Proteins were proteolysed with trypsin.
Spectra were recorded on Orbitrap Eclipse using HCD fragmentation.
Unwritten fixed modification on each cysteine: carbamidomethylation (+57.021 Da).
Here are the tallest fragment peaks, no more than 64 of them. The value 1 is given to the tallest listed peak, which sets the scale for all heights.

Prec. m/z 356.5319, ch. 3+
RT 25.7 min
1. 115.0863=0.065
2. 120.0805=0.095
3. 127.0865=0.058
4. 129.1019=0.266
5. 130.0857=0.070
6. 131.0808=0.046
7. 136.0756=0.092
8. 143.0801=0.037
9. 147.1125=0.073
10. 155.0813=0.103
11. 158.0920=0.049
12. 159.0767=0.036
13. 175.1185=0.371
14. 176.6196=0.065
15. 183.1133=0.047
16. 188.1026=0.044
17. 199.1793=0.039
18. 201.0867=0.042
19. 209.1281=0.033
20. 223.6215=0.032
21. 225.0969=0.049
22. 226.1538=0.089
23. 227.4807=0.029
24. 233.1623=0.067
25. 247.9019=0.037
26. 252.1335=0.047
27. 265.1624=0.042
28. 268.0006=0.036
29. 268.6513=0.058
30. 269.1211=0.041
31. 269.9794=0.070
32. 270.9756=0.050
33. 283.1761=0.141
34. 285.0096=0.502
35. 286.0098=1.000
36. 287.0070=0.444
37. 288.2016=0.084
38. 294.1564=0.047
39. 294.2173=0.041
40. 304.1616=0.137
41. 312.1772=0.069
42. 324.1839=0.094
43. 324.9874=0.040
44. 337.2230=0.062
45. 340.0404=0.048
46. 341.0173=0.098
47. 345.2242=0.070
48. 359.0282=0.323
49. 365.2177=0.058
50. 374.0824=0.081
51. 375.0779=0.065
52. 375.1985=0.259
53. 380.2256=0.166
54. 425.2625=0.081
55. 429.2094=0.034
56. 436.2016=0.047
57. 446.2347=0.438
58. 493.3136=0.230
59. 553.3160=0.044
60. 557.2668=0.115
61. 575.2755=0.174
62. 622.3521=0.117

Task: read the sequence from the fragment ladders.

For precursor m/z 356.5319 and charge 3+: neutral mass 1066.574 Da.

y ladder, read from the C-terminal end, beginning with water plus a proton (19.018):
y1 175.1185: +156.1007 = R
y2 304.1616: +129.0431 = E
y3 375.1985: +71.0369 = A
y4 446.2347: +71.0362 = A
y5 575.2755: +129.0408 = E
Remaining mass between the last y ion and MH+: 492.31 = unidentified residues

Beginning at a proton (1.007), read the b ions from the N-terminus:
b2 226.1538: +225.1465 = possibly K + P
b3 283.1761: +57.0223 = G
b4 380.2256: +97.0495 = P
b5 493.3136: +113.0880 = L/I
b6 622.3521: +129.0385 = E

Together the steps give [225.1465]GPLEAAER, with each open stretch written as its mass. Leu and Ile weigh the same, so both are written L.

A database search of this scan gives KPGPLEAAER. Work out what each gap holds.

The gap of 225.1465 is KP, calculated 225.148.
Whole peptide: calculated 1066.577 Da, measured 1066.574.

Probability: 99%
Peaks accounted for: [(158.0920, "y1-NH3"), (175.1185, "y1"), (188.1026, "y3(2+)"), (209.1281, "b2-NH3"), (223.6215, "y4(2+)"), (226.1538, "b2"), (252.1335, "internal-PGP"), (265.1624, "b3-H2O"), (283.1761, "b3"), (304.1616, "y2"), (365.2177, "internal-PGPL"), (375.1985, "y3"), (380.2256, "b4"), (429.2094, "y4-NH3"), (446.2347, "y4"), (493.3136, "b5"), (557.2668, "y5-H2O"), (575.2755, "y5"), (622.3521, "b6")]